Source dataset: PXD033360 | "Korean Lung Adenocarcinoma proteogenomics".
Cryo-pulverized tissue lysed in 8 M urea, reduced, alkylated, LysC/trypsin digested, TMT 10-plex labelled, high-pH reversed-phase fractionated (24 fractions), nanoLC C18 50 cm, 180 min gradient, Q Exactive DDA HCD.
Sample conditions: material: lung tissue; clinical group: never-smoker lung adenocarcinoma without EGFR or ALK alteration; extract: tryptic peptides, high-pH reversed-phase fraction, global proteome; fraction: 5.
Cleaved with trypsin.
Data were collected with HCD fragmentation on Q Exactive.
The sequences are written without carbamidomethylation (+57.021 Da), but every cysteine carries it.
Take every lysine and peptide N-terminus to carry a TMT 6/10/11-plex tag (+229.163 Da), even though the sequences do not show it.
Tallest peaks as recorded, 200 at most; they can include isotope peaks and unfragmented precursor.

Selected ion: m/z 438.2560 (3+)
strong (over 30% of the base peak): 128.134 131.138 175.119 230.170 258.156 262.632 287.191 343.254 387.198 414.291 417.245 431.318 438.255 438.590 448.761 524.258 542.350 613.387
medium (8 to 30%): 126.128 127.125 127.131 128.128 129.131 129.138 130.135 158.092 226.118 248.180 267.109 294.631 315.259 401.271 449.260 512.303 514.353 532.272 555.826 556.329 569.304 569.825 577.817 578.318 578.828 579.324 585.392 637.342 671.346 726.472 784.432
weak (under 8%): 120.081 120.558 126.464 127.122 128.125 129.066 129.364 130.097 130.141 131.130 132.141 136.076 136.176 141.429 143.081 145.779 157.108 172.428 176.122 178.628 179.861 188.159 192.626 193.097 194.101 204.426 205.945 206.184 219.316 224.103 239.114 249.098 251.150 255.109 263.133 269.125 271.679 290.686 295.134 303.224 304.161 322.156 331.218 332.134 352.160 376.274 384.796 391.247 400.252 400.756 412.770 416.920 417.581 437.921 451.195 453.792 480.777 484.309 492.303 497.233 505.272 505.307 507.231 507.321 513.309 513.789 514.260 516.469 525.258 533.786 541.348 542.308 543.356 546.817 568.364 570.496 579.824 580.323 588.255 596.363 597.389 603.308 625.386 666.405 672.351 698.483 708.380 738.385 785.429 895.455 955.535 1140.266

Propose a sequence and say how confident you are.
* GPQIRDLER (prob. 99%)

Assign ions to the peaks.
  126.128 reporter ion
  127.122 reporter ion
  127.125 reporter ion
  127.131 reporter ion
  128.125 reporter ion
  128.128 reporter ion
  128.134 reporter ion
  129.131 reporter ion
  129.138 reporter ion
  130.135 reporter ion
  130.141 reporter ion
  131.130 reporter ion
  131.138 reporter ion
  132.141 reporter ion iso1
  157.108 y1-H2O
  158.092 y1-NH3
  175.119 y1
  176.122 y1 iso1
  230.170 whole tag
  287.191 b1
  304.161 y2
  391.247 b5(2+)
  417.245 y3
  438.255 prec(3+)
  438.590 prec(3+) iso1
  448.761 b6(2+)
  449.260 b6(2+) iso1
  484.309 a3
  505.272 y8-NH3(2+)
  505.307 b7(2+)
  512.303 b3
  513.309 b3 iso1
  513.789 y8(2+)
  514.260 y4-H2O
  532.272 y4
  569.825 b8(2+)
  597.389 a4
  625.386 b4
  671.346 y5-NH3
  672.351 y5-NH3 iso1
  784.432 y6-NH3
  785.429 y6-NH3 iso1

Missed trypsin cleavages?
Yes; the enzyme missed 1, after R5.

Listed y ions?
y1, y2, y3, y4 and y8.

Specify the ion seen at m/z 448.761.
It is b6(2+) at m/z 448.761: the first 6 residues (GPQIRD), charge 2+.